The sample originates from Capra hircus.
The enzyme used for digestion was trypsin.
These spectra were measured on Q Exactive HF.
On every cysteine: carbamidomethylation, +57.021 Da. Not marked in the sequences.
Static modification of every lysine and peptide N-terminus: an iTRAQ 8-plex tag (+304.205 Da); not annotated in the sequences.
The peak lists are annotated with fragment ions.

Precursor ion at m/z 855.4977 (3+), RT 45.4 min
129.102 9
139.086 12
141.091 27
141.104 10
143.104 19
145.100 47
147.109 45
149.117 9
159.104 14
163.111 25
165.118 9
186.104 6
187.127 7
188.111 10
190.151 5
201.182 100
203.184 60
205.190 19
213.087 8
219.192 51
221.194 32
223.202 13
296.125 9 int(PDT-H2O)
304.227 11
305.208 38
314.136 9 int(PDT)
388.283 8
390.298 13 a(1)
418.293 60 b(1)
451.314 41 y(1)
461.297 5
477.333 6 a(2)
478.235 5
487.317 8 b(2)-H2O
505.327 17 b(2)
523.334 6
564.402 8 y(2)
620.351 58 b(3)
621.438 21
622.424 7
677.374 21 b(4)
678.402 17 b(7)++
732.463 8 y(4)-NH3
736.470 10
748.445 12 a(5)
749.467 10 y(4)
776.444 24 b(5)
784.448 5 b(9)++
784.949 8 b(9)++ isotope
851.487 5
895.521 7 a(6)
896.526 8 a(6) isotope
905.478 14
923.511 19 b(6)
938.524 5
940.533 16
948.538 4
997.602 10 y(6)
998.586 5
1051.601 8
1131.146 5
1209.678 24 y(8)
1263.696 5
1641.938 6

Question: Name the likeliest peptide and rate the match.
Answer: LSDGVFKPDTFQGLK (high, 99%)

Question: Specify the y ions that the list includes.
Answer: y1, y2, y4, y6 and y8.